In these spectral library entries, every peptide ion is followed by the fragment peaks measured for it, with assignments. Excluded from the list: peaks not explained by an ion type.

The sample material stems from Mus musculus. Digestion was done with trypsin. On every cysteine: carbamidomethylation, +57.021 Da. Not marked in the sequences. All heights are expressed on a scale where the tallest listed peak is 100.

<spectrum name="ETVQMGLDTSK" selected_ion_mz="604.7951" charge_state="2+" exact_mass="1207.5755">
<Mz>129.102 130.086 147.113 171.113 173.128 201.123 203.102 213.087 228.134 231.098 234.145 312.155 335.192 431.211 440.214 450.220 620.325 751.364 862.396 879.424 978.494</Mz>
<RelativeIntensity>59 24 53 73 36 29 21 60 37 27 23 33 33 23 25 33 96 100 72 30 22</RelativeIntensity>
<assignment>"y1-H2O" "y1-NH3" "y1" "int GL" "int TV-CO" "int TV" "a2" "b2-H2O" "int VQ" "b2" "y2" "b3-H2O" "y3" "y8-H2O++" "y8++" "y4" "y6" "y7" "y8-NH3" "y8" "y9"</assignment>
</spectrum>
Est. probability: 99%